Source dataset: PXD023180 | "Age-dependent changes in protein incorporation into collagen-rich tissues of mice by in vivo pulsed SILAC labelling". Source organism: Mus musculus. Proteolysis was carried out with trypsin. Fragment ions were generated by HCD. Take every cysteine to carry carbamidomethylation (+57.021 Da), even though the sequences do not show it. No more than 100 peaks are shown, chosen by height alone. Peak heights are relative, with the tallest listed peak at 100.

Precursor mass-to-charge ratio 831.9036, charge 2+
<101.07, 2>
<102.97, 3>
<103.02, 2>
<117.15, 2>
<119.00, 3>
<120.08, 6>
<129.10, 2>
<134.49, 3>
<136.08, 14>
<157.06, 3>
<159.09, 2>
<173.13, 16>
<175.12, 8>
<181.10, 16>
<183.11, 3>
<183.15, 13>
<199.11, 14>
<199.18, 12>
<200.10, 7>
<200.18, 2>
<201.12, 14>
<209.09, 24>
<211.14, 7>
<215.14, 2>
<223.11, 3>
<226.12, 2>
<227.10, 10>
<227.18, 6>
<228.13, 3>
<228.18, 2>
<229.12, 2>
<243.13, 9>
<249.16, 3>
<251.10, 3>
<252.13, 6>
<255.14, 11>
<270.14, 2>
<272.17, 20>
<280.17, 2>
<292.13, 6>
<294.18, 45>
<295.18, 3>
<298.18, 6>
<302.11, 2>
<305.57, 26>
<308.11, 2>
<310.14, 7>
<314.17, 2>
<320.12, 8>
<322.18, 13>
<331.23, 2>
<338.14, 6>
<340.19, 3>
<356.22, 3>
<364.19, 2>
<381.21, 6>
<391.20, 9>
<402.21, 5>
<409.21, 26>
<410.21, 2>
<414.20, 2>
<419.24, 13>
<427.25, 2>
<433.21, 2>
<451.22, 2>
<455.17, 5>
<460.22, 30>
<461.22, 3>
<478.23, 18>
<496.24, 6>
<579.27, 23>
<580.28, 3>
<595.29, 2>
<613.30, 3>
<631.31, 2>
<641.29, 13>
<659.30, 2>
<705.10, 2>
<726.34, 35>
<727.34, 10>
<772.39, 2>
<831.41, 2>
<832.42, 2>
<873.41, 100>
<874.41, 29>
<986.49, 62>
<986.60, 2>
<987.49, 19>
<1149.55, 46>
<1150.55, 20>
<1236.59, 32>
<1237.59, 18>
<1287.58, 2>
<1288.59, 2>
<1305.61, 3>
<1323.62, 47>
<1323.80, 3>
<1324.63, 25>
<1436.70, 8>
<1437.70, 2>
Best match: EPISSYIFFCFPR [near certain, 99%]
PTMs: only the fixed ones
Mass error: +0.9 ppm
Matched intensity: 72%
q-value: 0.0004
Protein match: Osteomodulin (Omd, O35103)
Protein positions: 344-356
Protein's organism: Mus musculus
Stretches of unproven order: E1-P2
Peak labels:
- y1, 175.12
- y2, 272.17
- y3, 419.24
- y4, 579.27
- y5, 726.34
- y6, 873.41
- y7, 986.49
- y8, 1149.55
- y9, 1236.59
- y10, 1323.62
- y11, 1436.70
- b2, 227.10
- b3, 340.19
- y2-NH3, 255.14
- y3-NH3, 402.21
- y10-H2O, 1305.61
- b2-H2O, 209.09
- b3-H2O, 322.18
- b4-H2O, 409.21
- b5-H2O, 496.24
- b6-H2O, 659.30
- b7-H2O, 772.39
- a2, 199.11
- internal IS-CO, 173.13
- internal IS-H2O, 183.11
- internal PI-CO, 183.15
- internal IS, 201.12
- internal PI, 211.14
- internal SY-CO, 223.11
- internal SY, 251.10
- internal PIS-H2O, 280.17
- internal PIS, 298.18
- internal FC, 308.11
- internal SSY-H2O, 320.12
- internal SSY, 338.14
- internal SYI, 364.19
- internal ISSY, 451.22
- internal FFC, 455.17
- imm. F, 120.08
- imm. Y, 136.08
- b4-H2O isotope, 410.21
- y4 isotope, 580.28
- y5 isotope, 727.34
- y6 isotope, 874.41
- y7 isotope, 987.49
- y8 isotope, 1150.55
- y9 isotope, 1237.59
- y10 isotope, 1324.63
- y11 isotope, 1437.70